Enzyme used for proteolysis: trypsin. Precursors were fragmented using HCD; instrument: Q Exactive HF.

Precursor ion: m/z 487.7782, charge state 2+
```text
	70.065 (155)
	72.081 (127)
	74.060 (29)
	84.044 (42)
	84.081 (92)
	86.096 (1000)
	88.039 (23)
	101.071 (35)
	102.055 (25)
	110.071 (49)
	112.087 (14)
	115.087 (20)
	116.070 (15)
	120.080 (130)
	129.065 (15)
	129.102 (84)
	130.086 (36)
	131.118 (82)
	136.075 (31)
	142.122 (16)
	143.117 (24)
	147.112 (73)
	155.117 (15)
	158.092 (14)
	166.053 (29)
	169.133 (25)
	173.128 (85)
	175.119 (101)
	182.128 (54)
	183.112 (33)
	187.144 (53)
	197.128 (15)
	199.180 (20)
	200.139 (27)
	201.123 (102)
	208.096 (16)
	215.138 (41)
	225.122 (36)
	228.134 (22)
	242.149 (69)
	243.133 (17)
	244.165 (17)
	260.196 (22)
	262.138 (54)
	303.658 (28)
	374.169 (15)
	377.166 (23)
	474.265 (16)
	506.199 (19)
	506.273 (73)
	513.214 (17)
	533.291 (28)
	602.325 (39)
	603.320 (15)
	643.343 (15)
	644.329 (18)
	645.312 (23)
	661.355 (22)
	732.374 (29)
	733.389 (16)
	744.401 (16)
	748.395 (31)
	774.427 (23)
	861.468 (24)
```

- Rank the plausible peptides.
  LSLQDGTLK (very strong)

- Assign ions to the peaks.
  imm(T): 74.060
imm(Q-NH3): 84.044
imm(K-NH3): 84.081
imm(L/I): 86.096
imm(D): 88.039
imm(Q): 101.071
y1-H2O: 129.102
y1-NH3: 130.086
y1: 147.112
a2: 173.128
b2-H2O: 183.112
TL-CO internal: 187.144
TL-H2O internal: 197.128
b2: 201.123
TL internal: 215.138
LQ internal: 242.149
y2: 260.196
y5: 533.291
y6-H2O: 643.343
y6-NH3: 644.329
y6: 661.355
y7: 774.427
y8: 861.468

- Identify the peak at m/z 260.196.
  The ion y2 accounts for m/z 260.196: the last 2 residues (LK), charge 1+.

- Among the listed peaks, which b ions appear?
  b2.

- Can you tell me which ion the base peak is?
  The annotation at m/z 86.096 is imm(L/I), which stands for the immonium ion of leucine or isoleucine.

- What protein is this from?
  Nesprin-2 (SYNE2, Q8WXH0, Homo sapiens), residues 2299 to 2307.